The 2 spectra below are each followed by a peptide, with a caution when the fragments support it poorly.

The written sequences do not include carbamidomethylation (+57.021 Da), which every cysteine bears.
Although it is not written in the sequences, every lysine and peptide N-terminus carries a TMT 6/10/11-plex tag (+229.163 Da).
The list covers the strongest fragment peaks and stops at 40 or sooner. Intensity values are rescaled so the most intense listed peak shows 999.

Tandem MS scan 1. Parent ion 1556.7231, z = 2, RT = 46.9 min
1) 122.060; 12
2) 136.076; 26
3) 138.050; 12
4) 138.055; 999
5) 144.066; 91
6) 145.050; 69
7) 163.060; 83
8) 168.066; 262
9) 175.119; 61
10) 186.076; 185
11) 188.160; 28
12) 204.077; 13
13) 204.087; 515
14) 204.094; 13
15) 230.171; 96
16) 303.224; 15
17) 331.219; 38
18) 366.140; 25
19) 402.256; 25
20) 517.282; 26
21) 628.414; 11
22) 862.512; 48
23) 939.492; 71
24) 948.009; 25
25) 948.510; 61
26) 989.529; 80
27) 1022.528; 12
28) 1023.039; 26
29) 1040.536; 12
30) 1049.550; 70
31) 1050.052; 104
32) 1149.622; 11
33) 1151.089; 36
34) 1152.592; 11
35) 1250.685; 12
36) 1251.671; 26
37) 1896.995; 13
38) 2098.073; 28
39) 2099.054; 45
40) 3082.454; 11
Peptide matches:
1. TAN(HexNAc2Hex5)ETSAEAYNLLLR at M+1	0.90
Mods: an N-glycan of composition HexNAc2Hex5 on N3
From protein: Laminin subunit gamma-1 (Lamc1, P02468)
Taxon: Mus musculus
Fragment assignments:
- 136.076: imm(Y)
- 138.055: oxonium HexNAc fragment
- 144.066: oxonium HexNAc fragment
- 168.066: oxonium HexNAc-2H2O
- 175.119: y1+
- 186.076: oxonium HexNAc-H2O
- 204.087: oxonium HexNAc
- 230.171: tag ion
- 303.224: a1+
- 331.219: b1+
- 366.140: oxonium HexHexNAc
- 402.256: b2+
- 628.414: y5+
- 862.512: y7+
- 948.009: Y0++
- 948.510: Y0++ M+1
- 1049.550: Y1++
- 1050.052: Y1++ M+1
- 1149.622: y10+
- 1151.089: Y2++
- 1250.685: y11+
- 2098.073: Y1+

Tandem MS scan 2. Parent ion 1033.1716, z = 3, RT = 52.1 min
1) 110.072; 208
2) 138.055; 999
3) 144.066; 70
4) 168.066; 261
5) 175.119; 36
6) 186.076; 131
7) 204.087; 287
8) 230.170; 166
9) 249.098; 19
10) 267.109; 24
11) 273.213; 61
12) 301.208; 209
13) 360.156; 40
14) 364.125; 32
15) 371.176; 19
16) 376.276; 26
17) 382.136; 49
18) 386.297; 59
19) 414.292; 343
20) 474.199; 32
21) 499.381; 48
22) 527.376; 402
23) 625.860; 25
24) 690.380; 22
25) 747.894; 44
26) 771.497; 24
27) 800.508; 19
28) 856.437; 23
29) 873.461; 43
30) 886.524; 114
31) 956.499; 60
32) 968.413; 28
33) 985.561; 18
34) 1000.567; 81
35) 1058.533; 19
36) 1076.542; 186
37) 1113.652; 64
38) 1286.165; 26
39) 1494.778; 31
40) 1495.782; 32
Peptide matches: unknown

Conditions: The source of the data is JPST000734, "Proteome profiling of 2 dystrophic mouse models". The sample originates from Mus musculus. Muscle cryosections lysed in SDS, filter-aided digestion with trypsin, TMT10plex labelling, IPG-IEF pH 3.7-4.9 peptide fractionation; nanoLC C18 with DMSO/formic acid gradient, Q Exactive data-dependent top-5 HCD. Digestion was done with trypsin. Note that the data were acquired on Q Exactive with HCD fragmentation.